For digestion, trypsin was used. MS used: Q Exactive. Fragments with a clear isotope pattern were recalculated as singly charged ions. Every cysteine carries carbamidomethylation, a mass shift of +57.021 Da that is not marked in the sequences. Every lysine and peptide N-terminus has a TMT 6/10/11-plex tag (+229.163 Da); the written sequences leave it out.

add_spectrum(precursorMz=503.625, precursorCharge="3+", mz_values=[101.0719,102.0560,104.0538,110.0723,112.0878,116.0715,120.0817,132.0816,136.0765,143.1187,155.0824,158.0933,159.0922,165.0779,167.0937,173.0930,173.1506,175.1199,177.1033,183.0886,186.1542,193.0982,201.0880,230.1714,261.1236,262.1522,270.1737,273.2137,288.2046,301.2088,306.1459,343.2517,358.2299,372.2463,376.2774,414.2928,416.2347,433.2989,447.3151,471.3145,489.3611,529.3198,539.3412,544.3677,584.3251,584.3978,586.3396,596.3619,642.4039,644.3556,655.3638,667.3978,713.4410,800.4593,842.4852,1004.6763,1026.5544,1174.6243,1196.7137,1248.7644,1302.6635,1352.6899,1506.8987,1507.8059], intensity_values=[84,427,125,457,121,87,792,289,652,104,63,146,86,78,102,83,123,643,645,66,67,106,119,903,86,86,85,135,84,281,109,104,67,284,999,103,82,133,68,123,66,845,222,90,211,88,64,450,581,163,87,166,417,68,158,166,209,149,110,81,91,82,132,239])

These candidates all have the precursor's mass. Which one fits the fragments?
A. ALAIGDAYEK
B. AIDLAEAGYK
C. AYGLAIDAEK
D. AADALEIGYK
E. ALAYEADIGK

B, sequence AIDLAEAGYK.

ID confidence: good, 90%
Peak assignments: 376.2774 -> y1 | 539.3412 -> y2 | 270.1737 -> y2++ | 596.3619 -> y3 | 667.3978 -> y4 | 301.2088 -> b1 | 414.2928 -> b2 | 529.3198 -> b3 | 642.4039 -> b4 | 713.4410 -> b5 | 842.4852 -> b6 | 273.2137 -> a1 | 102.0560 -> immonium E | 136.0765 -> immonium Y | 230.1714 -> cleaved tag